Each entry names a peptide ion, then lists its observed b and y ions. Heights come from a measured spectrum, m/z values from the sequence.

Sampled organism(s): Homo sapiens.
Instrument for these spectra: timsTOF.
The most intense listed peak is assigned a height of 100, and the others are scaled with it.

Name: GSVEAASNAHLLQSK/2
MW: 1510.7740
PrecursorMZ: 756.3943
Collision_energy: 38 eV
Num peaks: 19
362.203 100 y3
373.172 41 b4
444.209 44 b5
475.287 73 y4
515.246 45 b6
588.372 28 y5
602.278 45 b7
725.430 25 y6
787.358 23 b9
796.468 37 y7
910.510 31 y8
924.417 15 b10
997.543 42 y9
1037.501 15 b11
1068.580 33 y10
1139.617 15 y11
1150.585 35 b12
1268.659 24 y12
1278.644 15 b13

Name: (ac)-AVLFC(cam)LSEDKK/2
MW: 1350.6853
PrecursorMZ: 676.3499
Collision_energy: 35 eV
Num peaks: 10
213.123 61 b2
326.207 38 b3
390.235 48 y3
606.309 58 y5
633.307 87 b5
719.393 44 y6
879.424 60 y7
1026.492 100 y8
1139.577 28 y9
1205.587 31 b10

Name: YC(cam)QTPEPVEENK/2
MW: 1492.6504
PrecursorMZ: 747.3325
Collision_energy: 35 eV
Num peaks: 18
261.156 100 y2
324.101 58 b2
390.198 43 y3
452.160 64 b3
519.241 59 y4
553.208 47 b4
618.309 91 y5
715.362 70 y6
779.303 71 b6
844.405 40 y7
941.457 64 y8
975.424 29 b8
1042.505 43 y9
1104.467 51 b9
1170.564 22 y10
1233.509 74 b10
1330.594 32 y11
1347.552 43 b11

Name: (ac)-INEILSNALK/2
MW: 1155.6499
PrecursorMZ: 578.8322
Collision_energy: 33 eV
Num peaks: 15
260.197 34 y2
270.145 34 b2
331.234 15 y3
399.187 35 b3
445.277 38 y4
512.271 35 b4
532.309 100 y5
625.356 24 b5
645.393 80 y6
712.388 18 b6
758.477 90 y7
826.430 18 b7
887.520 74 y8
1001.563 23 y9
1010.552 21 b9

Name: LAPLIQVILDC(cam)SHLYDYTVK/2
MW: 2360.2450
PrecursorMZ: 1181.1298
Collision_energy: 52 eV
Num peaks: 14
282.181 46 b3
395.265 54 b4
508.349 89 b5
510.292 44 y4
625.319 60 y5
636.408 86 b6
735.476 100 b7
788.383 33 y6
848.560 34 b8
901.467 37 y7
961.644 52 b9
1076.671 81 b10
1400.615 65 y11
1513.699 31 y12

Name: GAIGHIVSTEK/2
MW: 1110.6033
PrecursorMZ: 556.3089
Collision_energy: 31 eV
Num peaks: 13
276.155 19 y2
436.230 35 b5
464.235 80 y4
549.314 44 b6
563.304 33 y5
648.383 100 b7
676.388 62 y6
735.415 35 b8
813.446 33 y7
836.462 12 b9
870.468 59 y8
965.505 17 b10
983.552 18 y9

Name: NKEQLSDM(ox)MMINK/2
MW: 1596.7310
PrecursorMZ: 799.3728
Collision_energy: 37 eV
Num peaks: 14
372.188 40 b3
500.246 49 b4
505.280 48 y4
613.330 36 b5
700.362 51 b6
783.356 44 y6
815.389 36 b7
985.415 100 y8
1093.465 29 b9
1098.499 38 y9
1224.506 24 b10
1226.558 35 y10
1337.590 43 b11
1355.600 32 y11

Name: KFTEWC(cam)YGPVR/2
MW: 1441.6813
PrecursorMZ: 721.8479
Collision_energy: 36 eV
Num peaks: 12
276.171 45 b2
377.218 45 b3
428.262 100 y4
506.261 56 b4
591.325 72 y5
751.356 87 y6
852.371 34 b6
937.435 34 y7
1066.478 26 y8
1072.456 28 b8
1167.525 38 y9
1314.594 52 y10